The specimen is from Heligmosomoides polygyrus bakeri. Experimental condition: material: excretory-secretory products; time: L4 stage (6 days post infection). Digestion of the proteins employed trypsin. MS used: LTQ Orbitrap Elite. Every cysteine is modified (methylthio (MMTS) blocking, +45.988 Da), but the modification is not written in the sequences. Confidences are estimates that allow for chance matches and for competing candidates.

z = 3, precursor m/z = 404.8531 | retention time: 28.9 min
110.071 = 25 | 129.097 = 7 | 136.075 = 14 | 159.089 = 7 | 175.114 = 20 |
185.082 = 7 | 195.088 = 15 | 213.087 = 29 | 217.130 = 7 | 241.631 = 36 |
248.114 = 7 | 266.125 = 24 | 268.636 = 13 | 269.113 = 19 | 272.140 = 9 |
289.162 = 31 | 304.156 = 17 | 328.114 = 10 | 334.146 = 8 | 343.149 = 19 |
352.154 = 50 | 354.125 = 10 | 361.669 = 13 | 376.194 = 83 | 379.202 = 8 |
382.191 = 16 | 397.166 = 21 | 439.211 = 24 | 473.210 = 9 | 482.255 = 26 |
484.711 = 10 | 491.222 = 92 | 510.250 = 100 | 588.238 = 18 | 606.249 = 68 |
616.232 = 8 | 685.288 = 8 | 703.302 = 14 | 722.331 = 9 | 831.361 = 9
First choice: LMHGAPDDSNR (99%)
Modified residues: none
Theoretical neutral mass: 1211.5353 Da
Precursor error: +1.8 ppm
Share of listed intensity explained: 81%
Bond coverage: 8 of 10
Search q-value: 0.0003
Identified fragments:
289.162,y2
376.194,y3
491.222,y4
606.249,y5
703.302,y6
352.154,y6^2
831.361,y8
484.711,y9^2
382.191,b3
439.211,b4
510.250,b5
304.156,b6^2
722.331,b7
361.669,b7^2
473.210,y4-H2O
588.238,y5-H2O
685.288,y6-H2O
343.149,y6-H2O^2
482.255,a5
195.088,internal HG
213.087,internal PD
266.125,internal HGA
328.114,internal PDD
397.166,internal MHGA
110.071,immonium H